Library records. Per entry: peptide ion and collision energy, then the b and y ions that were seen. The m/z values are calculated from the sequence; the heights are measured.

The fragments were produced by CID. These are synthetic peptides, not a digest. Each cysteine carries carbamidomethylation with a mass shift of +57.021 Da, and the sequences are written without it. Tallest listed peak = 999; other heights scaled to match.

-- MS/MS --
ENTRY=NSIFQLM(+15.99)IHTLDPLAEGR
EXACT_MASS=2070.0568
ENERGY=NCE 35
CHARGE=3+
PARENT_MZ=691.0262
No.	Mass	RA	Annotation
1	202.082	6	b2
2	216.614	1	y4++
3	232.140	7	y2
4	273.156	1	y5++
5	315.166	94	b3
6	321.682	20	y6++
7	361.183	5	y3
8	379.196	7	y7++
9	432.220	10	y4
10	462.235	15	b4
11	486.261	2	y9++
12	545.304	11	y5
13	554.791	38	y10++
14	590.293	13	b5
15	601.305	17	b10++
16	611.333	29	y11++
17	642.357	108	y6
18	657.847	41	b11++
19	684.851	3	y12++
20	703.377	7	b6
21	715.361	25	b12++
22	741.393	118	y13++
23	757.384	67	y7
24	805.422	77	y14++
25	820.429	5	b14++
26	850.413	7	b7
27	870.468	30	y8
28	878.956	999	y15++
29	920.469	12	b16++
30	935.498	271	y16++
31	963.497	8	b8
32	971.516	9	y9
33	979.014	14	y17++
34	1100.556	1	b9
35	1108.575	4	y10
36	1221.659	1	y11
37	1314.688	2	b11
38	1368.694	1	y12
39	1429.714	5	b12
40	1481.778	1	y13
41	1526.767	1	b13

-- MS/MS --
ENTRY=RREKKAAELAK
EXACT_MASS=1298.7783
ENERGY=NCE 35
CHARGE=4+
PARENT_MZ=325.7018
No.	Mass	RA	Annotation
1	147.113	209	y1
2	148.089	11	b3+++
3	157.108	34	b2++
4	166.121	35	y3++
5	190.787	7	b4+++
6	218.150	172	y2
7	221.630	93	b3++
8	230.642	33	y4++
9	233.486	175	b5+++
10	244.153	3	y7+++
11	257.165	106	b6+++
12	266.160	13	y5++
13	280.844	457	b7+++
14	286.852	171	y8+++
15	301.679	23	y6++
16	313.210	58	b2
17	323.858	1	b8+++
18	329.866	13	y9+++
19	331.234	160	y3
20	349.725	208	b5++
21	361.552	937	b9+++
22	365.727	20	y7++
23	381.900	13	y10+++
24	385.232	999	b10+++
25	385.243	999	b6++
26	420.762	219	b7++
27	429.774	31	y8++
28	442.252	106	b3
29	460.277	147	y4
30	485.283	413	b8++
31	494.295	7	y9++
32	531.314	77	y5
33	541.825	201	b9++
34	572.346	1	y10++
35	577.344	19	b10++
36	602.351	18	y6
37	730.446	2	y7

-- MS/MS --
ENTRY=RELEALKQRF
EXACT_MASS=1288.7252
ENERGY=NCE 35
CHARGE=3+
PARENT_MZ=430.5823
No.	Mass	RA	Annotation
1	143.579	1	b2++
2	161.597	1	y2++
3	166.086	4	y1
4	200.121	1	b3++
5	225.627	6	y3++
6	264.642	5	b4++
7	286.151	23	b2
8	289.674	83	y4++
9	300.161	5	b5++
10	322.187	25	y2
11	346.216	69	y5++
12	356.703	2	b6++
13	381.735	999	y6++
14	399.235	51	b3
15	420.751	3	b7++
16	446.256	3	y7++
17	450.246	338	y3
18	484.780	10	b8++
19	502.798	27	y8++
20	528.278	275	b4
21	567.319	14	y9++
22	578.341	242	y4
23	599.315	232	b5
24	691.425	32	y5
25	712.399	156	b6
26	762.462	14	y6
27	840.494	8	b7
28	891.505	2	y7
29	968.552	1	b8
30	1004.589	2	y8
31	1133.631	1	y9

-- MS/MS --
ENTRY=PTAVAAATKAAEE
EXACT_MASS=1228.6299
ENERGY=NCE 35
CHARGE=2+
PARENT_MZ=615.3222
No.	Mass	RA	Annotation
1	199.108	48	b2
2	270.145	221	b3
3	277.103	78	y2
4	348.140	35	y3
5	360.182	4	y7++
6	369.213	289	b4
7	406.237	12	b9++
8	419.177	74	y4
9	431.219	8	y9++
10	440.250	230	b5
11	441.756	67	b10++
12	477.274	60	b11++
13	480.753	7	y10++
14	511.287	217	b6
15	516.272	27	y11++
16	541.796	310	b12++
17	547.272	243	y5
18	582.325	222	b7
19	648.320	392	y6
20	683.372	123	b8
21	719.357	544	y7
22	790.394	675	y8
23	811.467	129	b9
24	861.431	999	y9
25	882.504	139	b10
26	953.541	547	b11
27	960.500	172	y10
28	1031.537	111	y11
29	1082.584	278	b12
30	1132.584	1	y12

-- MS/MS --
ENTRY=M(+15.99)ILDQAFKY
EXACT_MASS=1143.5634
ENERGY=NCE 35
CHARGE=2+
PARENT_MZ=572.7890
No.	Mass	RA	Annotation
1	182.081	147	y1
2	261.127	233	b2
3	310.176	617	y2
4	374.211	400	b3
5	386.187	4	y6++
6	457.245	235	y3
7	482.252	323	b8++
8	489.238	145	b4
9	499.271	11	y8++
10	528.282	184	y4
11	617.296	81	b5
12	656.340	157	y5
13	688.333	221	b6
14	771.367	706	y6
15	835.402	999	b7
16	884.451	868	y7
17	963.497	280	b8
18	997.535	33	y8

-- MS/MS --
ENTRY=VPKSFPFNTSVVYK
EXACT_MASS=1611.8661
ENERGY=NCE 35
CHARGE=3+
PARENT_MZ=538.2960
No.	Mass	RA	Annotation
1	197.128	26	b2
2	205.126	1	y3++
3	254.660	5	y4++
4	280.166	10	b5++
5	298.176	4	y5++
6	310.176	52	y2
7	325.223	14	b3
8	328.692	122	b6++
9	348.700	31	y6++
10	402.226	348	b7++
11	405.721	79	y7++
12	409.245	74	y3
13	412.255	15	b4
14	459.248	174	b8++
15	479.256	7	y8++
16	508.313	101	y4
17	509.771	148	b9++
18	527.782	176	y9++
19	553.287	20	b10++
20	559.324	90	b5
21	595.345	249	y5
22	601.316	29	y10++
23	602.822	14	b11++
24	652.356	27	b12++
25	656.377	9	b6
26	696.393	327	y6
27	708.880	258	y12++
28	733.888	32	b13++
29	757.406	999	y13++
30	803.445	119	b7
31	810.436	432	y7
32	917.488	32	b8
33	957.504	36	y8
34	1018.536	2	b9
35	1054.557	6	y9
36	1201.625	1	y10
37	1204.636	2	b11
38	1288.657	4	y11

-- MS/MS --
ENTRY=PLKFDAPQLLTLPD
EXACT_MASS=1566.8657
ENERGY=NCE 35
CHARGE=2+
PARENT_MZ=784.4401
No.	Mass	RA	Annotation
1	231.098	193	y2
2	339.239	105	b3
3	344.182	70	y3
4	385.216	2	b7++
5	445.229	18	y4
6	449.245	11	b8++
7	486.307	24	b4
8	505.787	43	b9++
9	558.313	54	y5
10	562.329	58	b10++
11	601.334	148	b5
12	612.853	208	b11++
13	669.395	405	b12++
14	671.397	24	y6
15	672.372	533	b6
16	679.372	8	y12++
17	717.921	77	b13++
18	769.424	38	b7
19	799.456	4	y7
20	896.509	222	y8
21	897.483	127	b8
22	967.546	88	y9
23	1010.567	167	b9
24	1082.573	4	y10
25	1123.651	277	b10
26	1224.699	183	b11
27	1229.641	23	y11
28	1337.783	999	b12
29	1357.736	20	y12
30	1470.820	2	y13

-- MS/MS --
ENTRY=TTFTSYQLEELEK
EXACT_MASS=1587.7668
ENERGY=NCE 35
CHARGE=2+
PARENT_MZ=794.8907
No.	Mass	RA	Annotation
1	276.155	60	y2
2	350.171	41	b3
3	389.239	135	y3
4	451.219	109	b4
5	518.282	326	y4
6	526.269	9	y8++
7	538.251	64	b5
8	569.785	27	y9++
9	620.309	24	y10++
10	647.325	407	y5
11	693.843	999	y11++
12	701.314	66	b6
13	744.367	49	y12++
14	760.409	375	y6
15	829.373	84	b7
16	888.467	508	y7
17	942.457	160	b8
18	1051.531	629	y8
19	1071.499	161	b9
20	1138.563	591	y9
21	1200.542	90	b10
22	1239.610	498	y10
23	1313.626	81	b11
24	1386.679	276	y11
25	1442.669	184	b12

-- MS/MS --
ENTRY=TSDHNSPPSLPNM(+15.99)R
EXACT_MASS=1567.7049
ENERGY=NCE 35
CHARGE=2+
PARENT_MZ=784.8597
No.	Mass	RA	Annotation
1	304.114	26	b3
2	322.154	58	y2
3	370.154	19	b7++
4	415.713	12	y7++
5	436.197	16	y3
6	441.173	87	b4
7	462.196	28	b9++
8	464.239	22	y8++
9	533.250	577	y4
10	555.216	239	b5
11	564.777	43	y10++
12	567.265	50	b11++
13	624.286	284	b12++
14	633.306	414	y11++
15	642.248	657	b6
16	646.334	143	y5
17	690.820	202	y12++
18	733.366	88	y6
19	734.336	131	y13++
20	739.301	216	b7
21	830.419	431	y7
22	923.385	63	b9
23	927.472	999	y8
24	1014.504	376	y9
25	1036.469	330	b10
26	1128.547	162	y10
27	1133.522	14	b11
28	1247.565	12	b12
29	1265.606	7	y11
30	1394.600	42	b13

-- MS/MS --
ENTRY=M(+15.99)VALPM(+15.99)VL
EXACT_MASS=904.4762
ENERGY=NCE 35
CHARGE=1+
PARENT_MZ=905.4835
No.	Mass	RA	Annotation
1	318.148	13	b3
2	378.206	7	y3
3	431.232	29	b4
4	475.258	999	y4
5	528.285	37	b5
6	588.343	109	y5
7	659.380	70	y6
8	675.320	41	b6
9	758.448	4	y7
10	774.389	433	b7

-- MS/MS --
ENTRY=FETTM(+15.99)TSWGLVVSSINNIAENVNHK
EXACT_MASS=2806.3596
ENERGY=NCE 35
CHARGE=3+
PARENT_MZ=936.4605
No.	Mass	RA	Annotation
1	277.118	15	b2
2	284.172	5	y2
3	306.167	5	y5++
4	378.166	60	b3
5	398.215	27	y3
6	479.214	26	b4
7	497.283	22	y4
8	576.791	102	y10++
9	611.326	65	y5
10	626.249	27	b5
11	633.333	12	y11++
12	676.849	79	y12++
13	720.365	201	y13++
14	727.297	76	b6
15	740.369	87	y6
16	811.406	282	y7
17	814.329	48	b7
18	924.490	843	y8
19	1000.408	48	b8
20	1057.430	20	b9
21	1091.566	999	y20++
22	1152.576	36	y10
23	1269.582	57	b11
24	1330.653	17	y24++
25	1331.134	62	b24++
26	1352.692	68	y12
27	1368.650	126	b12
28	1439.724	39	y13
29	1455.682	19	b13
30	1538.792	13	y14
31	1542.714	15	b14
32	1637.861	35	y15

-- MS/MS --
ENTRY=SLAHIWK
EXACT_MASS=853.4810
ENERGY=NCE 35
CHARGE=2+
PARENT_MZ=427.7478
No.	Mass	RA	Annotation
1	147.113	42	y1
2	201.123	244	b2
3	205.113	2	b4++
4	272.160	54	b3
5	292.171	29	y4++
6	327.690	380	y5++
7	333.192	180	y2
8	384.232	118	y6++
9	409.219	150	b4
10	446.276	128	y3
11	522.303	130	b5
12	583.335	238	y4
13	654.372	999	y5
14	708.383	181	b6
15	767.456	10	y6